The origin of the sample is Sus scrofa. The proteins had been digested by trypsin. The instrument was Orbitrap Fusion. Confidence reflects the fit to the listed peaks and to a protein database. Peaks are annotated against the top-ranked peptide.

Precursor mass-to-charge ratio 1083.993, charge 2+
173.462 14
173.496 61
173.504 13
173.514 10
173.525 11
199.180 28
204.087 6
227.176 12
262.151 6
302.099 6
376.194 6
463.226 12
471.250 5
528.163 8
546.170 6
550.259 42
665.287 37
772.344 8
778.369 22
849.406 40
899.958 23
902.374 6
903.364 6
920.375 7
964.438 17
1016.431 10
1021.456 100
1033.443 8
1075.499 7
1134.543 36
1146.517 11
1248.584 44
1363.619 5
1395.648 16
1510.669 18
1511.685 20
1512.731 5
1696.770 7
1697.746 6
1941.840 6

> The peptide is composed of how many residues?
20 residues in total.

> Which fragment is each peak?
mz,ion
262.151,y2 +SR
376.194,y3 +N
463.226,y4 +S
550.259,y5 +S
665.287,y6 +D
778.369,y7 +L
849.406,y8 +A
964.438,y9 +D
1021.456,y10 +G
1134.543,y11 +L
1248.584,y12 +N
1395.648,y13 +F
1510.669,y14 +D
227.176,b2 +LL
471.250,b4 +ED
772.344,b7 +GED
1033.443,b9 +FN
1016.431,b9-NH3
199.180,a2
302.099,int(EDG)
1511.685,y14 M+1

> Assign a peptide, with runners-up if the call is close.
#1 LLEDGEDFNLGDALDSSNSR, secure

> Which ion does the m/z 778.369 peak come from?
At m/z 778.369: y7, corresponding to the last 7 residues (LDSSNSR), charge 1+.

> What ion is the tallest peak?
m/z: 1021.456 | Ion: y10 | Description: the last 10 residues (GDALDSSNSR), charge 1+